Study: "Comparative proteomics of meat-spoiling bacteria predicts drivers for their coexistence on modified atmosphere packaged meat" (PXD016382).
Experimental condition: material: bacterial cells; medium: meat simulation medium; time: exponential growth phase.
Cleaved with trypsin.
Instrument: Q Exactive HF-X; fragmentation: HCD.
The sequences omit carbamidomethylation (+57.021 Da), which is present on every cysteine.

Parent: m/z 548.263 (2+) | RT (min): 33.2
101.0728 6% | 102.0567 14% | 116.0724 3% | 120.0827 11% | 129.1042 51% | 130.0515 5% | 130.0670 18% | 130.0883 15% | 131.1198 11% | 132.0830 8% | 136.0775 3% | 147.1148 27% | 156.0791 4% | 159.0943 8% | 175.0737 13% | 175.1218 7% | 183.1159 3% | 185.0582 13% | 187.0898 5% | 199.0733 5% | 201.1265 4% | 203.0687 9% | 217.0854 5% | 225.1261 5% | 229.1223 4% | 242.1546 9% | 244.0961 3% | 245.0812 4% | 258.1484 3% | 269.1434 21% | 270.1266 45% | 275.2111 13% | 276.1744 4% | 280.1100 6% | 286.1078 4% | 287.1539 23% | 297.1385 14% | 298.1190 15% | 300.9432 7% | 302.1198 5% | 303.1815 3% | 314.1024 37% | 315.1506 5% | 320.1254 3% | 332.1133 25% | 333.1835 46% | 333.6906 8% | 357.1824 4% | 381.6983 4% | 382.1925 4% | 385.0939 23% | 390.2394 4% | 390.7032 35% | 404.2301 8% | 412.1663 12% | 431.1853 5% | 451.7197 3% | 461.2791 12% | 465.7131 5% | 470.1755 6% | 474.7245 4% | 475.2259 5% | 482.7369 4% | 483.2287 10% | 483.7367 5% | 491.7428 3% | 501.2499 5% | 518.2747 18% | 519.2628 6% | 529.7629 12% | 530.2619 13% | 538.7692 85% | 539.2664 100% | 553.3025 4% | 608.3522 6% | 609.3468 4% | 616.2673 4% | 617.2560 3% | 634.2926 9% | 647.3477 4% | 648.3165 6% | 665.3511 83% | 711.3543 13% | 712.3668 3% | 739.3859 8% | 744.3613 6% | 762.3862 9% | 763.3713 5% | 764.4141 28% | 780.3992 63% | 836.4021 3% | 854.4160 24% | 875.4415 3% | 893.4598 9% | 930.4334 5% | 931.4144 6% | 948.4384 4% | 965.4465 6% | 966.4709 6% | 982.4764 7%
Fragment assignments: 101.0728 imm(Q), 102.0567 imm(E), 120.0827 imm(F), 175.0737 a2, 175.1218 y1, 185.0582 b2-H2O, 203.0687 b2, 303.1815 y2, 314.1024 b3-H2O, 332.1133 b3, 404.2301 y3, 431.1853 b4, 501.2499 y4-NH3, 518.2747 y4, 648.3165 y5-NH3, 665.3511 y5, 764.4141 y6, 875.4415 y7-H2O, 893.4598 y7
First choice: DSEVFNTQR
Est. probability: 0.99
Other candidates: none found
Precursor neutral mass: 1094.511 Da